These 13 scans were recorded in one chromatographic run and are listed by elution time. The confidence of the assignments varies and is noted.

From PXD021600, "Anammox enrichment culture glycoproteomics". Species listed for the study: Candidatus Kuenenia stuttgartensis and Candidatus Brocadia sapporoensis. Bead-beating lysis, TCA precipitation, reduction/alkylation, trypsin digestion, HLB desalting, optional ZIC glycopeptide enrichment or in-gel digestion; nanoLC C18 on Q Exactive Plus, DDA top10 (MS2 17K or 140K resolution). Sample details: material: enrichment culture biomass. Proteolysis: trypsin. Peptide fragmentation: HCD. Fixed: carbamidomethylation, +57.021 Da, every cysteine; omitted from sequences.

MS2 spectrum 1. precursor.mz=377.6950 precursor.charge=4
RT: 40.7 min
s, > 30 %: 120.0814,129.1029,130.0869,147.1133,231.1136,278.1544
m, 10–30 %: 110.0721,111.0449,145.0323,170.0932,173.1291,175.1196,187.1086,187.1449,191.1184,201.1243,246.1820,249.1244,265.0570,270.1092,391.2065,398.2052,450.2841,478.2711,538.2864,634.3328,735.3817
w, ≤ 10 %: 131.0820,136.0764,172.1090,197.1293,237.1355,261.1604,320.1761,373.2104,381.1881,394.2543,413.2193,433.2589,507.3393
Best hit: no confident match

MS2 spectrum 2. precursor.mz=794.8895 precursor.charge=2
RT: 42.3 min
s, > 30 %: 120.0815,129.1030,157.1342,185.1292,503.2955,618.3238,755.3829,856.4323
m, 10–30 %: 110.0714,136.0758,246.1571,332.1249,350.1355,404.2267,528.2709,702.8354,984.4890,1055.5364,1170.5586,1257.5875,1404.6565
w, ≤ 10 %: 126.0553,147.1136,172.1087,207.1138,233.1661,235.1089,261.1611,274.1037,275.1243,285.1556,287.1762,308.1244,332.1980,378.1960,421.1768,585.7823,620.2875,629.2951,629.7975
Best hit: ALFSDAQTHDVGTGR(+14.02)
ID confidence: probable, 90%
Lower-ranked matches: nothing close
Theoretical neutral mass: 1587.7641 Da | Explained intensity: 89%
Marked peaks:
- imm. H, 110.0714
- imm. F, 120.0815
- a2, 157.1342
- y1-NH3, 172.1087
- b2, 185.1292
- internal FS-CO, 207.1138
- internal LF-CO, 233.1661
- internal FS, 235.1089
- y2, 246.1571
- internal LF, 261.1611
- internal SDA, 274.1037
- internal FSD-H2O, 332.1249
- b3, 332.1980
- internal FSD, 350.1355
- y7++, 378.1960
- y4, 404.2267
- internal FSDA, 421.1768
- y5, 503.2955
- y10++, 528.2709
- y11++, 585.7823
- y6, 618.3238
- y12-H2O++, 620.2875
- y12++, 629.2951
- y12++ M+1, 629.7975
- y13++, 702.8354
- y7, 755.3829
- y8, 856.4323
- y9, 984.4890
- y10, 1055.5364
- y11, 1170.5586
- y12, 1257.5875
- y13, 1404.6565

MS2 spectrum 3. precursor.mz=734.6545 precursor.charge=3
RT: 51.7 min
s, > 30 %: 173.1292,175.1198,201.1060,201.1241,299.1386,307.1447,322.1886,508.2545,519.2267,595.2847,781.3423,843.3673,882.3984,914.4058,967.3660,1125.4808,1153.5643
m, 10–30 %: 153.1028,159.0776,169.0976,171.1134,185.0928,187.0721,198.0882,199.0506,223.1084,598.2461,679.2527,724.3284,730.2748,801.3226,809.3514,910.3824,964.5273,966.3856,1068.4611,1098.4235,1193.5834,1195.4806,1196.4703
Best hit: IGAYHDGEAYGGT(+27.99)TGESGEFR
ID confidence: likely, 80%
Lower-ranked matches: IGAYHDGEAYGGTT(+27.99)GESGEFR (unlikely, 10%)
These differ only in where the modification sits.
Marked peaks for the first candidate:
- b2-H2O, 153.1028
- internal TG, 159.0776
- b2, 171.1134
- y1, 175.1198
- internal GE, 187.0721
- y2, 322.1886
- y4, 508.2545
- y5, 595.2847
- y6, 724.3284
- y7, 781.3423
- b8, 843.3673
- y8, 882.3984
- b9, 914.4058
- y10, 1068.4611
- y11, 1125.4808

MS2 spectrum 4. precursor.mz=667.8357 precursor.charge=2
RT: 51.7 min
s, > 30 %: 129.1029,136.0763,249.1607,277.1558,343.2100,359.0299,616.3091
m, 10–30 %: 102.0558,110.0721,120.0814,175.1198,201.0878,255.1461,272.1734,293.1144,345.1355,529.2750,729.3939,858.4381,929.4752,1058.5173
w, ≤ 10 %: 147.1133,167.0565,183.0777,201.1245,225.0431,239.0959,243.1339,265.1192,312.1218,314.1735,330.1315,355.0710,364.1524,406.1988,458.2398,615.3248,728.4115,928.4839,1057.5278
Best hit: LYEAELSAN(+0.98)APR
ID confidence: confident, 99%
Lower-ranked matches: nothing close
Theoretical neutral mass: 1333.6514 Da | Explained intensity: 75%
Marked peaks:
- imm. E, 102.0558
- imm. Y, 136.0763
- y1, 175.1198
- internal EA-H2O, 183.0777
- internal EA, 201.0878
- internal LS, 201.1245
- internal EL, 243.1339
- a2, 249.1607
- y2-NH3, 255.1461
- internal YE-CO, 265.1192
- y2, 272.1734
- b2, 277.1558
- internal YE, 293.1144
- internal EAE-H2O, 312.1218
- internal AEL, 314.1735
- internal EAE, 330.1315
- y3, 343.2100
- internal YEA, 364.1524
- b3, 406.1988
- y4, 458.2398
- y5, 529.2750
- y6, 616.3091
- y7, 729.3939
- y8, 858.4381
- y9, 929.4752
- y10, 1058.5173

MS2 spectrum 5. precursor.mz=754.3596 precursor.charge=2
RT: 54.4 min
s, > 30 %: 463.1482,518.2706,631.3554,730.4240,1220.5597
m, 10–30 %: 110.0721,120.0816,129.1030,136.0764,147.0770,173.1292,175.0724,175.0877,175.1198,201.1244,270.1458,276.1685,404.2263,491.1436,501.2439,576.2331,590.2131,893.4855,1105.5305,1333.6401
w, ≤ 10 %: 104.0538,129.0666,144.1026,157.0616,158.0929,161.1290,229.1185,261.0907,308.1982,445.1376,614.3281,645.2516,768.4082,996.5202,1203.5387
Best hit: SSIDD(-18.01)DYVLNQTR
ID confidence: possible, 45%
Lower-ranked matches: SSIDDD(-18.01)YVLNQTR (possible, 45%)
These differ only in where the modification sits.
Marked peaks for the first candidate:
- imm. Y, 136.0764
- a2, 147.0770
- b2-H2O, 157.0616
- y1-NH3, 158.0929
- internal SI-CO, 173.1292
- b2, 175.0724
- y1, 175.1198
- internal SI, 201.1244
- internal ID, 229.1185
- b3-H2O, 270.1458
- y2, 276.1685
- y3, 404.2263
- internal DD(-18.01)DY, 491.1436
- y4-NH3, 501.2439
- y4, 518.2706
- y5-NH3, 614.3281
- y5, 631.3554
- y6, 730.4240
- y7, 893.4855
- y9, 1105.5305
- y10-NH3, 1203.5387
- y10, 1220.5597
- y11, 1333.6401

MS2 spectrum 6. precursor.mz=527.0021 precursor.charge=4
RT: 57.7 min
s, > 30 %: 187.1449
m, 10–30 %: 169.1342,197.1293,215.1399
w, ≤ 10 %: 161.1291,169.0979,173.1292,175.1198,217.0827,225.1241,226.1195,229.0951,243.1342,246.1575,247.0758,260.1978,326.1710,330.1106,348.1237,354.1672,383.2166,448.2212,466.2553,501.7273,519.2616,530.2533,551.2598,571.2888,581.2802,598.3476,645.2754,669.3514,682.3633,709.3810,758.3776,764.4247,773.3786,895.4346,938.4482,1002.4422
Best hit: TLMDTINNTVNDKDM(+15.99)HGR(+14.02)
ID confidence: unlikely, 35%
Lower-ranked matches: nothing close
Marked peaks:
- a2, 187.1449
- b2-H2O, 197.1293
- b2, 215.1399
- internal DT, 217.0827
- internal NN, 229.0951
- y2, 246.1575
- internal MD, 247.0758
- internal MDT-H2O, 330.1106
- internal MDT, 348.1237
- y3, 383.2166
- y4-CH4SO, 466.2553
- y8++, 501.7273
- y9-CH4SO++, 519.2616
- y4, 530.2533
- y9++, 551.2598
- y5-CH4SO, 581.2802
- y5, 645.2754
- y6-CH4SO, 709.3810
- y6, 773.3786
- y8-CH4SO, 938.4482
- y8, 1002.4422

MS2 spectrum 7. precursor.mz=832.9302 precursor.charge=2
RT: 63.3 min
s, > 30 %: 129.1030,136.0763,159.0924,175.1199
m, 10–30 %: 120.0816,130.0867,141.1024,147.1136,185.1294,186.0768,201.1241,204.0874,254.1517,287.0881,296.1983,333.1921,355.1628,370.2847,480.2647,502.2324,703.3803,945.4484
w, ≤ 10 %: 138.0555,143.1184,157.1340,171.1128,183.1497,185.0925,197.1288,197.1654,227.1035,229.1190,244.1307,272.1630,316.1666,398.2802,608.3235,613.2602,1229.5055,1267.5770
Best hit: KVGISW(+31.99)QPEQFWK
ID confidence: probable, 90%
Lower-ranked matches: nothing close
Theoretical neutral mass: 1663.8358 Da | Explained intensity: 53%
Marked peaks:
- imm. F, 120.0816
- y1-H2O, 129.1030
- y1-NH3, 130.0867
- y1, 147.1136
- imm. W, 159.0924
- y2-NH3, 316.1666
- y2, 333.1921
- internal QPE, 355.1628
- a4, 370.2847
- b4, 398.2802
- y3, 480.2647
- internal PEQF, 502.2324
- y4, 608.3235
- b6, 703.3803
- y7-NH3, 945.4484
- y9, 1267.5770

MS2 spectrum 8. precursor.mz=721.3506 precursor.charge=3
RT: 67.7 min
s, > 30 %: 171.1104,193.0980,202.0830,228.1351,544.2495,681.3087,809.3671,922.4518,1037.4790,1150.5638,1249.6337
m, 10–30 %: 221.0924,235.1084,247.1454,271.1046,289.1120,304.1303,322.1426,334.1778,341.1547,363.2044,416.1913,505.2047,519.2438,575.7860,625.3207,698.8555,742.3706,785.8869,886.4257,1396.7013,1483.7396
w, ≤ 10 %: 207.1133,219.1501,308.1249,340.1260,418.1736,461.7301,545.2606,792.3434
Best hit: VAGYSNSSFVIDLQHQD(-18.01)GSR
ID confidence: likely, 75%
Lower-ranked matches: VAGYSNSSFVIDLQHQDGS(-18.01)R (unlikely, 10%)
These differ only in where the modification sits.
Marked peaks for the first candidate:
- internal GY-CO, 193.0980
- internal SN, 202.0830
- internal SF-CO, 207.1133
- internal FV-CO, 219.1501
- internal GY, 221.0924
- b3, 228.1351
- internal SF, 235.1084
- internal FV, 247.1454
- internal SSF-H2O, 304.1303
- internal GYS, 308.1249
- internal SSF, 322.1426
- internal SFV, 334.1778
- y6++, 341.1547
- y4, 416.1913
- y8++, 461.7301
- y9++, 519.2438
- y5, 544.2495
- y10++, 575.7860
- y11++, 625.3207
- y6, 681.3087
- y12++, 698.8555
- y13++, 742.3706
- y14++, 785.8869
- y7-NH3, 792.3434
- y7, 809.3671
- y16++, 886.4257
- y8, 922.4518
- y9, 1037.4790
- y10, 1150.5638
- y11, 1249.6337
- y12, 1396.7013
- y13, 1483.7396

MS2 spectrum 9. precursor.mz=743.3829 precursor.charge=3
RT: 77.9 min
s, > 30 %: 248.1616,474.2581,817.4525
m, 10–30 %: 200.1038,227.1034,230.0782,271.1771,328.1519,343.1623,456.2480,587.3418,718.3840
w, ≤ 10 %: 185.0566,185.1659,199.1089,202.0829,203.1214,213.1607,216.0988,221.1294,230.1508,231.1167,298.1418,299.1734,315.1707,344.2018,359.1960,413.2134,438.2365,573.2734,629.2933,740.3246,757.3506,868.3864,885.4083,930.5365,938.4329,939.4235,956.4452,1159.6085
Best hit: AAGVNTDQQALNN(+0.98)IVMLPETK
ID confidence: possible, 50%
Lower-ranked matches: AAGVNTDQQALN(+0.98)NIVMLPETK (possible, 50%)
These differ only in where the modification sits.
Marked peaks for the first candidate:
- internal IV-CO, 185.1659
- internal PE-CO, 199.1089
- b3, 200.1038
- internal NN(+0.98)-CO, 202.0829
- internal VM-CO, 203.1214
- internal IV, 213.1607
- internal NT, 216.0988
- internal PE, 227.1034
- internal NN(+0.98), 230.0782
- y2-H2O, 230.1508
- internal VM, 231.1167
- y2, 248.1616
- a4, 271.1771
- b4, 299.1734
- internal PET, 328.1519
- internal LNN(+0.98), 343.1623
- internal IVM, 344.2018
- y3-H2O, 359.1960
- b5, 413.2134
- y4-H2O, 456.2480
- y4, 474.2581
- y5, 587.3418
- b7, 629.2933
- y6, 718.3840
- b8-NH3, 740.3246
- b8, 757.3506
- y7, 817.4525
- b9-NH3, 868.3864
- b9, 885.4083
- y8, 930.5365
- b10-H2O, 938.4329
- b10-NH3, 939.4235
- b10, 956.4452
- y10, 1159.6085

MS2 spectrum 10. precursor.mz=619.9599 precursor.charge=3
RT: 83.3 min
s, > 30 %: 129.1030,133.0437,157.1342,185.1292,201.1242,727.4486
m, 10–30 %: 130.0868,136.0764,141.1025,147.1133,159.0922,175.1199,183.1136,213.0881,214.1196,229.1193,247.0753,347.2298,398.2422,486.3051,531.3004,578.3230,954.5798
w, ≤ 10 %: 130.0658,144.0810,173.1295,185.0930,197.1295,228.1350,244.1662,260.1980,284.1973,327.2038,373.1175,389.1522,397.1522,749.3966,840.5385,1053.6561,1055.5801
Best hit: DLCPDW(+15.99)SGQHIWSLK
ID confidence: unlikely, 30%
Lower-ranked matches: DLCPDWSGQHIW(+15.99)SLK (unlikely, 5%)
These differ only in where the modification sits.
Marked peaks for the first candidate:
- y1-H2O, 129.1030
- y1-NH3, 130.0868
- imm. C(cam), 133.0437
- y1, 147.1133
- imm. W, 159.0922
- a2, 201.1242
- b2, 229.1193
- y2, 260.1980
- y3, 347.2298
- internal CPD, 373.1175
- b3, 389.1522

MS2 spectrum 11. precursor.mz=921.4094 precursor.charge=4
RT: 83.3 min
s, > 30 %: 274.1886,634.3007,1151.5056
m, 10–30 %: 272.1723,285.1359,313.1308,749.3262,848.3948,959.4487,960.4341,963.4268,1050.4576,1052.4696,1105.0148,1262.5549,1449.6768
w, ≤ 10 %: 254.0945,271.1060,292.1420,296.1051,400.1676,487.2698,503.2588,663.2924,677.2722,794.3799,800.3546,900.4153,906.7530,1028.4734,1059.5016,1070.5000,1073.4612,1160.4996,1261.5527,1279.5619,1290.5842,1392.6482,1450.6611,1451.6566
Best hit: unassigned

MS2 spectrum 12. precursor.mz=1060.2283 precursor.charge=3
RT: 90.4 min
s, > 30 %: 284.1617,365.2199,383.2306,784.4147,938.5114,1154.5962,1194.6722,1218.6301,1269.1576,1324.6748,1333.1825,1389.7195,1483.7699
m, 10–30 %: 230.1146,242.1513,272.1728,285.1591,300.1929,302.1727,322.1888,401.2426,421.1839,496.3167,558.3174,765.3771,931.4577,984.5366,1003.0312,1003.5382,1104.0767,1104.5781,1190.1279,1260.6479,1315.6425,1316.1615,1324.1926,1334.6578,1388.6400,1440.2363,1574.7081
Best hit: VISTIQTGATW(+15.99)EPLGREEPLTVPEVHFR
ID confidence: probable, 90%
Lower-ranked matches: nothing close
Theoretical neutral mass: 3177.6459 Da | Explained intensity: 86%
Marked peaks:
- internal QT, 230.1146
- internal IQ, 242.1513
- internal IST-H2O, 284.1617
- b3, 300.1929
- internal IST, 302.1727
- y2, 322.1888
- b4-H2O, 383.2306
- b4, 401.2426
- b5-H2O, 496.3167
- y4, 558.3174
- y6, 784.4147
- y16++, 938.5114
- y8, 984.5366
- y17++, 1003.0312
- y17++ M+1, 1003.5382
- y18++, 1104.0767
- y18++ M+1, 1104.5781
- y19++, 1154.5962
- y20++, 1190.1279
- y10, 1194.6722
- y21++, 1218.6301
- y22-NH3++, 1260.6479
- y22++, 1269.1576
- y23-H2O++, 1324.1926
- y23-NH3++, 1324.6748
- y23++, 1333.1825
- y24++, 1389.7195
- y25++, 1440.2363
- y26++, 1483.7699

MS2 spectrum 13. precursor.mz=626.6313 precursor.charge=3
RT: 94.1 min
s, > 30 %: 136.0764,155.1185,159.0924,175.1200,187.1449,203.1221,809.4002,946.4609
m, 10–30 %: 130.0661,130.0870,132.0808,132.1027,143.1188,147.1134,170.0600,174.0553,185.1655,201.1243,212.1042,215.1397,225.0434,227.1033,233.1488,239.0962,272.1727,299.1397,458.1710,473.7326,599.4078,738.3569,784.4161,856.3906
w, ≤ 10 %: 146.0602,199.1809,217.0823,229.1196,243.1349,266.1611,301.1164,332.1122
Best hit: VMWDTDAIHAE(+14.02)AFAMR
ID confidence: unlikely, 35%
Lower-ranked matches: nothing close
Marked peaks:
- imm. W, 159.0924
- y1, 175.1200
- a2, 203.1221
- internal DTD, 332.1122
- y8++, 473.7326
- y6, 738.3569
- y7, 809.4002
- y8, 946.4609